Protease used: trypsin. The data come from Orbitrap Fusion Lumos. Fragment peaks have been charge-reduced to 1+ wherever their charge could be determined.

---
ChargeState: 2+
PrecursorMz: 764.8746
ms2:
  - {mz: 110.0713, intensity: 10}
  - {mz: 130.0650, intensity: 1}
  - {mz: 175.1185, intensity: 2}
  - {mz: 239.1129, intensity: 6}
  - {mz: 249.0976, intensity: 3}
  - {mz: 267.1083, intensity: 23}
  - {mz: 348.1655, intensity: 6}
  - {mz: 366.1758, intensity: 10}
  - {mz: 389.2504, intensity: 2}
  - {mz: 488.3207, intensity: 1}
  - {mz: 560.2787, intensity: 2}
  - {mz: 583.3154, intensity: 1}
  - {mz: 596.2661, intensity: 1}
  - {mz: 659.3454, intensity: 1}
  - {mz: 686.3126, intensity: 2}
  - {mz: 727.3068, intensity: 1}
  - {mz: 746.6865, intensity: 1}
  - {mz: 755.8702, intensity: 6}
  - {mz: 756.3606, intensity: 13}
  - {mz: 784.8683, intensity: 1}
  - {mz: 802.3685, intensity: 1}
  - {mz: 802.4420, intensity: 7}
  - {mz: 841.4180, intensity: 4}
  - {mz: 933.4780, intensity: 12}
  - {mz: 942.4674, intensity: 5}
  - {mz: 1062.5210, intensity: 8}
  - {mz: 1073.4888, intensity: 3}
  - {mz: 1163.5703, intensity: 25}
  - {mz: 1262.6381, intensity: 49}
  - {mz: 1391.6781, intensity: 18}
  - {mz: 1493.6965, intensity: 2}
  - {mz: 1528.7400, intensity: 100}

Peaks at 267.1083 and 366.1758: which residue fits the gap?
Delta = 99.0675; match: valine (V) (residue mass 99.0684).

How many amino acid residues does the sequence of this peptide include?
The peptide is 13 residues long.

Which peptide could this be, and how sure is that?
HEVTEMGQEVTLR
Estimated probability: 0.99

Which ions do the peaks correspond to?
1528.7400 precursor
1262.6381 y11
1163.5703 y10
267.1083 b2
1391.6781 y12
756.3606 precursor-NH3 2+
933.4780 y8
110.0713 imm(H)
366.1758 b3
1062.5210 y9
802.4420 y7
755.8702 precursor-H2O 2+
348.1655 b3-H2O
239.1129 a2
249.0976 b2-H2O
175.1185 y1
389.2504 y3
488.3207 y4
596.2661 b5
727.3068 b6

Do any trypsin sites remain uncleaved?
Zero.

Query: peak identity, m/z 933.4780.
The ion y8 accounts for m/z 933.4780: the last 8 residues (MGQEVTLR), charge 1+.